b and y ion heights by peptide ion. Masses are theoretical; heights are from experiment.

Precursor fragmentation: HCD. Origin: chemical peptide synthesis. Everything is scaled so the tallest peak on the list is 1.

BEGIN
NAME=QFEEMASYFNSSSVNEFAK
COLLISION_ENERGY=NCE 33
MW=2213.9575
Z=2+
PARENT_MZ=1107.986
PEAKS
Peak: 147.11 / 0.15 y1
Peak: 218.15 / 0.32 y2
Peak: 276.13 / 0.46 b2
Peak: 365.22 / 0.43 y3
Peak: 405.18 / 0.41 b3
Peak: 494.26 / 0.24 y4
Peak: 534.22 / 0.38 b4
Peak: 608.30 / 0.93 y5
Peak: 665.26 / 0.15 b5
Peak: 707.37 / 0.27 y6
Peak: 736.30 / 0.19 b6
Peak: 794.40 / 0.41 y7
Peak: 823.33 / 0.05 b7
Peak: 881.44 / 0.46 y8
Peak: 968.47 / 0.66 y9
Peak: 986.39 / 0.05 b8
Peak: 1082.51 / 0.78 y10
Peak: 1229.58 / 1.00 y11
Peak: 1392.64 / 0.47 y12
Peak: 1479.68 / 0.62 y13
Peak: 1550.71 / 0.32 y14
Peak: 1681.75 / 0.05 y15
END

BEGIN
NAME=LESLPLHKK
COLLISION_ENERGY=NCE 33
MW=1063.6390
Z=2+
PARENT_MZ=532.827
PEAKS
Peak: 147.11 / 0.21 y1
Peak: 243.13 / 0.53 b2
Peak: 275.21 / 0.09 y2
Peak: 311.71 / 0.07 y5 2+
Peak: 330.17 / 0.29 b3
Peak: 411.76 / 0.05 y7 2+
Peak: 412.27 / 0.26 y3
Peak: 525.35 / 0.07 y4
Peak: 622.40 / 1.00 y5
Peak: 735.49 / 0.14 y6
Peak: 822.52 / 0.80 y7
Peak: 918.54 / 0.03 b8
Peak: 951.56 / 0.23 y8
END

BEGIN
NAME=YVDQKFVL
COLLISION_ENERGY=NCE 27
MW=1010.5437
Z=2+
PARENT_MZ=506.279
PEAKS
Peak: 132.10 / 0.29 y1
Peak: 231.17 / 0.09 y2
Peak: 263.14 / 0.44 b2
Peak: 378.17 / 0.06 b3
Peak: 391.20 / 0.05 b6 2+
Peak: 424.75 / 0.02 y7 2+
Peak: 440.73 / 0.07 b7 2+
Peak: 506.33 / 0.15 y4
Peak: 634.32 / 0.05 b5
Peak: 634.39 / 0.09 y5
Peak: 749.42 / 1.00 y6
Peak: 781.39 / 0.39 b6
Peak: 848.49 / 0.18 y7
Peak: 880.46 / 0.31 b7
END

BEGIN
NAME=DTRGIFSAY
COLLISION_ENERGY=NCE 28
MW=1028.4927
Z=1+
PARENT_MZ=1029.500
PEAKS
Peak: 253.12 / 0.01 y2
Peak: 373.18 / 0.07 b3
Peak: 487.22 / 0.02 y4
Peak: 543.29 / 0.01 b5
Peak: 690.36 / 0.02 b6
Peak: 777.39 / 0.02 b7
Peak: 848.43 / 0.05 b8
Peak: 914.47 / 1.00 y8
END

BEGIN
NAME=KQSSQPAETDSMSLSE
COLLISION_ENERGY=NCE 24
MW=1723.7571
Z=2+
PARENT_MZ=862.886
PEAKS
Peak: 148.06 / 0.10 y1
Peak: 235.09 / 0.84 y2
Peak: 257.16 / 0.04 b2
Peak: 344.19 / 0.04 b3
Peak: 348.18 / 0.22 y3
Peak: 431.22 / 0.08 b4
Peak: 435.21 / 0.20 y4
Peak: 536.75 / 0.03 b10 2+
Peak: 559.28 / 1.00 b5
Peak: 566.25 / 0.07 y5
Peak: 580.26 / 0.15 b11 2+
Peak: 645.79 / 0.07 b12 2+
Peak: 653.28 / 0.08 y6
Peak: 656.34 / 0.03 b6
Peak: 689.30 / 0.39 b13 2+
Peak: 727.37 / 0.21 b7
Peak: 745.84 / 0.30 b14 2+
Peak: 768.31 / 0.04 y7
Peak: 789.36 / 0.51 b15 2+
Peak: 856.42 / 0.42 b8
Peak: 869.36 / 0.13 y8
Peak: 957.46 / 0.17 b9
Peak: 998.40 / 0.05 y9
Peak: 1072.49 / 0.14 b10
Peak: 1159.52 / 0.12 b11
Peak: 1166.49 / 0.57 y11
Peak: 1290.56 / 0.23 b12
Peak: 1377.60 / 0.17 b13
Peak: 1490.68 / 0.10 b14
END

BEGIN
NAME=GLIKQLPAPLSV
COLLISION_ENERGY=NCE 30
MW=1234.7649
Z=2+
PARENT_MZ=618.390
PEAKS
Peak: 118.09 / 0.05 y1
Peak: 171.11 / 0.04 b2
Peak: 205.12 / 0.50 y2
Peak: 284.20 / 0.06 b3
Peak: 318.20 / 0.03 y3
Peak: 375.75 / 0.11 b7 2+
Peak: 411.27 / 0.13 b8 2+
Peak: 412.29 / 0.03 b4
Peak: 415.26 / 0.71 y4
Peak: 459.79 / 0.27 b9 2+
Peak: 486.29 / 0.05 y5
Peak: 516.33 / 0.02 b10 2+
Peak: 540.35 / 0.11 b5
Peak: 559.85 / 0.03 b11 2+
Peak: 583.34 / 0.24 y6
Peak: 653.43 / 0.48 b6
Peak: 696.43 / 0.03 y7
Peak: 750.49 / 0.05 b7
Peak: 821.52 / 1.00 b8
Peak: 918.58 / 0.02 b9
Peak: 952.58 / 0.06 y9
Peak: 1031.66 / 0.16 b10
Peak: 1065.67 / 0.02 y10
END

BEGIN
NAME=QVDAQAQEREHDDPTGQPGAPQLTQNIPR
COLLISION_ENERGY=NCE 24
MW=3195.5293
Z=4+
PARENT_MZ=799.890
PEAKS
Peak: 175.12 / 0.01 y1
Peak: 228.13 / 0.02 b2
Peak: 272.17 / 0.22 y2
Peak: 364.71 / 0.01 y6 2+
Peak: 385.26 / 0.03 y3
Peak: 499.30 / 0.05 y4
Peak: 533.80 / 1.00 y9 2+
Peak: 569.32 / 0.03 y10 2+
Peak: 593.26 / 0.02 b16 3+
Peak: 627.36 / 0.06 y5
Peak: 635.95 / 0.05 b17 3+
Peak: 646.36 / 0.20 y12 2+
Peak: 687.31 / 0.07 b19 3+
Peak: 710.99 / 0.03 b20 3+
Peak: 728.40 / 0.16 y6
Peak: 761.83 / 0.03 b13 2+
Peak: 823.72 / 0.02 b23 3+
Peak: 841.49 / 0.13 y7
Peak: 860.88 / 0.01 b15 2+
Peak: 889.39 / 0.04 b16 2+
Peak: 953.42 / 0.38 b17 2+
Peak: 969.55 / 0.04 y8
Peak: 975.80 / 0.02 b27 3+
Peak: 1030.46 / 0.07 b19 2+
Peak: 1065.98 / 0.48 b20 2+
Peak: 1066.60 / 0.30 y9
Peak: 1178.53 / 0.03 b22 2+
Peak: 1291.71 / 0.02 y12
Peak: 1407.62 / 0.01 b12
Peak: 1522.65 / 0.01 b13
END

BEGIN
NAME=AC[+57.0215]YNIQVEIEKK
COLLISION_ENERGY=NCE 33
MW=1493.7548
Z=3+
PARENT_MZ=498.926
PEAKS
Peak: 147.11 / 0.23 y1
Peak: 232.08 / 1.00 b2
Peak: 259.17 / 0.03 y4 2+
Peak: 275.21 / 0.65 y2
Peak: 323.69 / 0.02 y5 2+
Peak: 373.23 / 0.06 y6 2+
Peak: 395.14 / 0.14 b3
Peak: 404.25 / 0.30 y3
Peak: 437.26 / 0.05 y7 2+
Peak: 493.80 / 0.17 y8 2+
Peak: 509.18 / 0.60 b4
Peak: 517.33 / 0.47 y4
Peak: 550.82 / 0.17 y9 2+
Peak: 622.27 / 0.32 b5
Peak: 632.35 / 0.37 y10 2+
Peak: 646.38 / 0.70 y5
Peak: 712.37 / 0.14 y11 2+
Peak: 745.45 / 0.86 y6
Peak: 750.32 / 0.05 b6
Peak: 849.39 / 0.01 b7
Peak: 873.50 / 0.46 y7
Peak: 986.59 / 0.29 y8
Peak: 1100.63 / 0.13 y9
END

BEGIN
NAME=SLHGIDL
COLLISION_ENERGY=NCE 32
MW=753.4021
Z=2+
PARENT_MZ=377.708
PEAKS
Peak: 132.10 / 0.97 y1
Peak: 201.12 / 0.36 b2
Peak: 247.13 / 0.29 y2
Peak: 312.16 / 0.04 b6 2+
Peak: 338.18 / 0.59 b3
Peak: 395.20 / 1.00 b4
Peak: 508.29 / 0.25 b5
Peak: 623.31 / 0.48 b6
END